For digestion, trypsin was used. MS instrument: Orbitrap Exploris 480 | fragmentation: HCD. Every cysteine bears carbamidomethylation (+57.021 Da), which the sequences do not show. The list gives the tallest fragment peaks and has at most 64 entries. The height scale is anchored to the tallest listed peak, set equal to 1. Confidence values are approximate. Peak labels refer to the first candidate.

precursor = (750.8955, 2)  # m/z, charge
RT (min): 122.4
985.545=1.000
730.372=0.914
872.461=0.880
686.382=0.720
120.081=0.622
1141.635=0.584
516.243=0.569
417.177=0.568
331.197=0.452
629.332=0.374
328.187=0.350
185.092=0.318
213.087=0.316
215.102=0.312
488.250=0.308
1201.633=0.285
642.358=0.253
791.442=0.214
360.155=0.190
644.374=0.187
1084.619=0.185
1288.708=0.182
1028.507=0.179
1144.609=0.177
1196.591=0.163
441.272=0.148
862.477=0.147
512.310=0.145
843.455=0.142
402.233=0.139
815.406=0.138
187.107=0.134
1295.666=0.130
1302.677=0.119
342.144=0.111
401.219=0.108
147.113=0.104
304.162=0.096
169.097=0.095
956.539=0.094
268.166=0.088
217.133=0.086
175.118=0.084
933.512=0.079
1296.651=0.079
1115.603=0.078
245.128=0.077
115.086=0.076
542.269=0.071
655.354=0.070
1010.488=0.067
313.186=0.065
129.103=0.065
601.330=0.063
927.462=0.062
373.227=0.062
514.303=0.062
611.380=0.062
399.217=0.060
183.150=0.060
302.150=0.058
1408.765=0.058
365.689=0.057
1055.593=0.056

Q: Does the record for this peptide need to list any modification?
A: No, there is none to report.

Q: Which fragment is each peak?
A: 147.113 y1, 331.197 y3, 402.233 y4, 686.382 y7, 872.461 y8, 985.545 y9, 1084.619 y10, 1141.635 y11, 1288.708 y12, 213.087 b2, 360.155 b3, 417.177 b4, 516.243 b5, 629.332 b6, 815.406 b7, 129.103 y1-H2O, 313.186 y3-H2O, 342.144 b3-H2O, 185.092 a2, 488.250 a5, 601.330 a6, 169.097 int. AP, 217.133 int. PF-CO, 245.128 int. PF, 302.150 int. PFG, 304.162 int. FGV, 401.219 int. PFGV, 514.303 int. PFGVL, 120.081 F immonium

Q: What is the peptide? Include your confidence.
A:
- DPFGVLWGLNAPSK: 0.99